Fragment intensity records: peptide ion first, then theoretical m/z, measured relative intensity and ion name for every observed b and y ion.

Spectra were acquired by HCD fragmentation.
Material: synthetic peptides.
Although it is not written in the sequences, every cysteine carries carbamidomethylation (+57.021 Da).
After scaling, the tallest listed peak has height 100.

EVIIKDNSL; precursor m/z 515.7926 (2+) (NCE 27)
132.102	32	y1
219.134	18	y2
229.118	60	b2
333.177	1	y3
342.202	13	b3
345.195	3	y6(2+)
401.737	27	y7(2+)
448.204	2	y4
450.245	2	b8(2+)
451.271	1	y8(2+)
455.286	2	b4
576.299	97	y5
689.383	100	y6
698.408	1	b6
802.467	95	y7
812.451	3	b7
899.483	5	b8
901.535	2	y8

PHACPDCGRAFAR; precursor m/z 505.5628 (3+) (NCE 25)
175.119	1	y1
235.119	29	b2
306.156	3	b3
419.211	25	y7(2+)
466.187	1	b4
525.251	9	y9(2+)
605.266	24	y10(2+)
640.785	100	y11(2+)
670.785	1	b12(2+)
678.266	5	b6
709.314	16	y12(2+)

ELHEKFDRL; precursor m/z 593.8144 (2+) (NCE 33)
243.134	1	b2
288.203	21	y2
380.193	31	b3
403.230	5	y3
404.222	2	y6(2+)
472.751	100	y7(2+)
509.235	7	b4
528.267	33	b8(2+)
529.293	16	y8(2+)
550.298	25	y4
678.393	56	y5
807.436	70	y6
899.426	3	b7
944.495	23	y7

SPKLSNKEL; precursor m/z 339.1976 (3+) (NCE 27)
132.102	91	y1
157.097	56	b3(2+)
389.239	40	y3
416.250	35	y7(2+)
442.745	38	b8(2+)
464.777	100	y8(2+)
590.314	49	y5
703.398	41	y6
831.493	34	y7

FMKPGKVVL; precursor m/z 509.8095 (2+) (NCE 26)
132.102	7	y1
231.170	21	y2
279.116	20	b2
330.239	1	y3
345.194	2	b6(2+)
370.755	38	y7(2+)
394.728	12	b7(2+)
407.211	8	b3
436.275	6	y8(2+)
444.262	52	b8(2+)
515.355	3	y5
612.408	100	y6
689.380	8	b6
740.503	43	y7
788.449	24	b7
871.543	6	y8
887.517	6	b8

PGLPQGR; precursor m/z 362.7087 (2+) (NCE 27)
155.081	51	b2
175.119	3	y1
229.130	7	y4(2+)
232.140	2	y2
268.166	15	b3
285.672	2	y5(2+)
360.199	4	y3
365.218	1	b4
457.252	100	y4
493.277	1	b5
570.336	11	y5
627.357	47	y6

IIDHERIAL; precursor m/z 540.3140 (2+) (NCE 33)
132.102	7	y1
203.139	4	y2
227.175	9	b2
342.202	3	b3
369.716	25	y6(2+)
382.706	16	b6(2+)
427.230	36	y7(2+)
439.248	5	b7(2+)
472.324	9	y4
474.767	17	b8(2+)
479.261	2	b4
483.772	35	y8(2+)
601.367	20	y5
608.304	1	b5
738.426	41	y6
764.405	4	b6
853.453	100	y7
948.526	3	b8
966.537	20	y8

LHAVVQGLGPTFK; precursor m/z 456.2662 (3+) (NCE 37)
147.113	25	y1
246.644	7	y4(2+)
251.150	55	b2
260.666	1	b5(2+)
275.155	1	y5(2+)
294.181	32	y2
322.187	100	b3
324.695	1	b6(2+)
353.206	1	b7(2+)
395.229	11	y3
421.256	68	b4
492.282	18	y4
520.324	28	b5
549.303	57	y5
648.383	2	b6
662.387	6	y6
705.404	9	b7
719.409	22	y7
847.467	1	y8

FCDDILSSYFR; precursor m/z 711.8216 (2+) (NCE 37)
175.119	37	y1
308.106	35	b2
322.187	9	y2
423.133	12	b3
485.251	7	y3
538.160	23	b4
572.283	22	y4
651.244	2	b5
659.315	83	y5
772.399	100	y6
885.483	49	y7
1000.510	37	y8
1115.537	65	y9
1275.567	11	y10